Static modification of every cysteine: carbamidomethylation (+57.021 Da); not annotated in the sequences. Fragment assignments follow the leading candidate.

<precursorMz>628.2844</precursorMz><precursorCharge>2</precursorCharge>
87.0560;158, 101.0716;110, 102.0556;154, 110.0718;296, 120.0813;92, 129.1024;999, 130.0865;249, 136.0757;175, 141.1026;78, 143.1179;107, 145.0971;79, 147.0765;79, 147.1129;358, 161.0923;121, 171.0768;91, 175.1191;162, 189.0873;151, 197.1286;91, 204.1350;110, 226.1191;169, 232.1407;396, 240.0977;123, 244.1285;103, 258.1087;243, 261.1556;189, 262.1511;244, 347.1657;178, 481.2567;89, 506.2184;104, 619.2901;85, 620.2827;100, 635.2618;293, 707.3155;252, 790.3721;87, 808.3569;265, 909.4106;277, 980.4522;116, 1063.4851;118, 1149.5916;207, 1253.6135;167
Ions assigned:
mz,ion
175.1191,y1 +R
232.1407,y2 +G
347.1657,y3 +N[+0.9840]
620.2827,y5 +CI
707.3155,y6 +S
808.3569,y7 +T
980.4522,y9 +AT
909.4106,b9
1063.4851,y10-H2O
258.1087,b3-H2O
147.0765,a2
Hits:
#1 SSTATTSCIN[+0.9840]GR | 98%
Molecular formula: C47H82N16O22S
Theoretical neutral mass: 1254.5510 Da
Error: +2.6 ppm
Share of listed intensity explained: 29%
Bond coverage: 7 of 11
From protein: Endosome/lysosome-associated apoptosis and autophagy regulator family member 2 (Elapor2, Q3UZV7)

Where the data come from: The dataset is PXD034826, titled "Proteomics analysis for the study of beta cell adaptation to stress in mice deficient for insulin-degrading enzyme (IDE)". Material from Mus musculus was analysed. Conditions of this sample: strain: NOD; material: pancreatic islets. The peptides come from proteins digested with trypsin. These spectra were measured on timsTOF. These are deconvoluted peaks, so an ion of higher charge, the precursor included, can appear at its 1+ m/z.